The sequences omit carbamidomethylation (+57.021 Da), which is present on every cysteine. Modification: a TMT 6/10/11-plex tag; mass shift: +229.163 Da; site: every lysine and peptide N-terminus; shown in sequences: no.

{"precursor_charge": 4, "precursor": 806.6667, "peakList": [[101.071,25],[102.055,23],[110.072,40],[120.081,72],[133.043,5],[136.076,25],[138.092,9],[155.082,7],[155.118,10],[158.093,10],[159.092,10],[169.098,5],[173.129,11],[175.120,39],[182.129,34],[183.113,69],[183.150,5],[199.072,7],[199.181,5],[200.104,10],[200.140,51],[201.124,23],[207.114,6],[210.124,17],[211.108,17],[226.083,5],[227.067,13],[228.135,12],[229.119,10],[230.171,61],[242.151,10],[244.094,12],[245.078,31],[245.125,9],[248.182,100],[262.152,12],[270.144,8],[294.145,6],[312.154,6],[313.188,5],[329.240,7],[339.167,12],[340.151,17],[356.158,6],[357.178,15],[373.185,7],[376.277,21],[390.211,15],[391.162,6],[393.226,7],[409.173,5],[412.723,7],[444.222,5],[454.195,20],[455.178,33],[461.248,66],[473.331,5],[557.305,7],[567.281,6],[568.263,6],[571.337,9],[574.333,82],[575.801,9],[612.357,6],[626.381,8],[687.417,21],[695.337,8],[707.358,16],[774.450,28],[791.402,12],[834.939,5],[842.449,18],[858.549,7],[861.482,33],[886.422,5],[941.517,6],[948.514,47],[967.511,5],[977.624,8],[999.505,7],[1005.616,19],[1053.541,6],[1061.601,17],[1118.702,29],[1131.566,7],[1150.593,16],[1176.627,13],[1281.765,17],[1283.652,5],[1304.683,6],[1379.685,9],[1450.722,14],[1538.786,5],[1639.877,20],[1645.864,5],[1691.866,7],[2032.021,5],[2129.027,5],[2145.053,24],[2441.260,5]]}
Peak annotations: 175.120 y1 +R, 262.152 y2 +S, 390.211 y3 +Q, 461.248 y4 +A, 574.333 y5 +L, 687.417 y6 +I, 774.450 y7 +S, 861.482 y8 +S, 948.514 y9 +S, 1061.601 y10 +L, 1176.627 y11 +D, 1304.683 y12 +Q, 1538.786 y14 +SF, 158.093 y1-NH3, 245.125 y2-NH3, 373.185 y3-NH3, 444.222 y4-NH3, 557.305 y5-NH3, 2145.053 b17-H2O, 313.188 int LQA, 357.178 int DLQ, 391.162 int FQD, 101.071 immonium Q, 102.055 immonium E, 110.072 immonium H, 120.081 immonium F, 230.171 tag ion
ID: QVEDLQATFSSIHSFQDLSSSILAQSR [0.99]
Chemical formula: C137[13C]4H224N37[15N]O48
Calculated monoisotopic mass: 3222.6360 Da
Share of listed intensity explained: 41%
Protein match: Perilipin-3 (PLIN3, O60664)
Location: 365-391

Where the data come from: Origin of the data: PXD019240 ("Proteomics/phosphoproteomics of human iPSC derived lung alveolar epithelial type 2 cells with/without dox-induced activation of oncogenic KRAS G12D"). The sample is from Homo sapiens. The sample: strain: iPSC line with NKX2-1 GFP and SFTPC tdTomato reporters; material: iPSC-derived alveolar epithelial type 2 cells; genotype: doxycycline-inducible KRAS G12D in AAVS1; extract: whole proteome; tmt mix: doxycycline vs vehicle. The enzyme used for digestion was trypsin. MS used: Q Exactive HF-X. Note that fragments of known charge are reported as if singly charged.